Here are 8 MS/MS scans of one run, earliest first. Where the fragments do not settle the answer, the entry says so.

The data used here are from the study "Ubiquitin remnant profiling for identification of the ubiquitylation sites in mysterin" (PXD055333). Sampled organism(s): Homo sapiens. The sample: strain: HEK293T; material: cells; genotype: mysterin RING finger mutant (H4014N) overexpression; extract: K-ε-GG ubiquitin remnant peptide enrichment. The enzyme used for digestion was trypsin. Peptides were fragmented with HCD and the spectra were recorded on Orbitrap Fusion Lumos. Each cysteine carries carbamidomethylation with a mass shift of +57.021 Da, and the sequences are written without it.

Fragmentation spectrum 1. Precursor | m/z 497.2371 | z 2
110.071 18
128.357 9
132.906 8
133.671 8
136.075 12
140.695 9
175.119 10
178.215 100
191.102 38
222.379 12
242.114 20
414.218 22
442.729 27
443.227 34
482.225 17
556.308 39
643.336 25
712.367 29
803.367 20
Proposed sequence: K[GG]EALSCTA (confidence 99%)
Marked peaks: 191.10: y2 | 443.23: b3 | 556.31: b4 | 643.34: b5 | 803.37: b6

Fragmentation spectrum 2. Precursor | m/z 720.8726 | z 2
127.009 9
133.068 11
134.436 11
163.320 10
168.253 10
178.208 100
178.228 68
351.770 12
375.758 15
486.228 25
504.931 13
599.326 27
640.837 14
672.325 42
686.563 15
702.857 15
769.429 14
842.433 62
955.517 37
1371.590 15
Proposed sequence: NEK[GG]IAVHCTVR (confidence 90%)
Marked peaks: 486.23: b3 | 599.33: b4 | 672.33: y5 | 769.43: b6 | 842.43: y7 | 955.52: y8

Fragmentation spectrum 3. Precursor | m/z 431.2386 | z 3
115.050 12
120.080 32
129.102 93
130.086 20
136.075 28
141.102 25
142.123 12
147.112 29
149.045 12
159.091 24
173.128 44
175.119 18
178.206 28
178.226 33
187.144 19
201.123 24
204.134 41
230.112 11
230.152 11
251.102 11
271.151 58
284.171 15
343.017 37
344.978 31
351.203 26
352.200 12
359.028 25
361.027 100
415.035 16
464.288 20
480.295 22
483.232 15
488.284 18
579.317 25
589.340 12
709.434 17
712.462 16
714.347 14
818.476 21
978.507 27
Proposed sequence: KLDNK[GG]DLFGK (confidence 50%); alternatively K[GG]LDNKDLFGK (confidence 45%)
Localization is not certain.
Marked peaks under the best match: 120.08: imm(F) | 129.10: y1-H2O | 130.09: y1-NH3 | 147.11: y1 | 204.13: y2 | 351.20: y3 | 464.29: y4 | 579.32: y5

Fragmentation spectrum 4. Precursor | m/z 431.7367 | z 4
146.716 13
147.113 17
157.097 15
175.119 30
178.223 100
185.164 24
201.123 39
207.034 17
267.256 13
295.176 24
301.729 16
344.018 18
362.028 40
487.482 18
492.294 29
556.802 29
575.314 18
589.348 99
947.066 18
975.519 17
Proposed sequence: VEGVVQHGSK[GG]PGLFR (confidence 90%)
Marked peaks: 157.10: GV internal | 175.12: y1 | 201.12: a2 | 295.18: y5^2 | 492.29: y4 | 556.80: y9^2 | 575.31: prec^3 | 589.35: y5

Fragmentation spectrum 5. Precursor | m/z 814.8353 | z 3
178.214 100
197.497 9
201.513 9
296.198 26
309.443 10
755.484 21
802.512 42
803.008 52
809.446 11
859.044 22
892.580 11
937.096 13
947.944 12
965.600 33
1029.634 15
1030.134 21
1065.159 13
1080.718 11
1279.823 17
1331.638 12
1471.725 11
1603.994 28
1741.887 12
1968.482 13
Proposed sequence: VPLAESKLLPAK[GG]RGLLEKPLR (confidence 40%); alternatively VPLAESK[GG]LLPAKRGLLEKPLR (confidence 15%)
Localization is not certain.
Marked peaks under the best match: 755.48: y6 | 803.01: y13^2 | 1029.63: b18^2 | 1030.13: b18^2 13C

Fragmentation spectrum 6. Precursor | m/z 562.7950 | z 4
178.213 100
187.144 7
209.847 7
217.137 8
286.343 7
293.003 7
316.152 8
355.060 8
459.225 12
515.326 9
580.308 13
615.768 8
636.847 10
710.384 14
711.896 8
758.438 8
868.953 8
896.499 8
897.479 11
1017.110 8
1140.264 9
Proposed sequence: MLDVLEQFLTYHGHLYLR (confidence 90%)
Marked peaks: 217.14: a2 | 459.23: b4 | 580.31: y9^2 | 636.85: y10^2 | 710.38: y11^2 | 758.44: y6

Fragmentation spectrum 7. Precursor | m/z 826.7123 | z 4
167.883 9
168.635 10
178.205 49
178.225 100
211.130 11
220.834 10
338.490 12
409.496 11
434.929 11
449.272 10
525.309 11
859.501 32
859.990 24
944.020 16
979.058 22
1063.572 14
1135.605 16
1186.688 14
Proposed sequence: K[GG]LLGLGQKHLVMGDIPAAVNAFQEAASLLGK (confidence 40%); alternatively KLLGLGQK[GG]HLVMGDIPAAVNAFQEAASLLGK (confidence 20%)
Localization is not certain.
Marked peaks under the best match: 859.50: b15^2 | 979.06: b18^2 | 1063.57: y10

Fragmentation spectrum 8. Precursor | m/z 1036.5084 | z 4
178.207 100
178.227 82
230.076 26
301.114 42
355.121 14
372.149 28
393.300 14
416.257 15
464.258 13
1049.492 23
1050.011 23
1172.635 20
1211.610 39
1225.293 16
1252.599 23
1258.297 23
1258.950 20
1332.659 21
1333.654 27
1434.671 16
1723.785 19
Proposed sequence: DNAAVDGISLHLQDICPLLYSTDDAICSK[GG]ANELLQR (confidence 60%)
Marked peaks: 230.08: b2 | 301.11: b3 | 355.12: b4-NH3 | 372.15: b4 | 416.26: y3 | 1049.49: y17^2 | 1172.64: y9 | 1332.66: y10 | 1333.65: y10 13C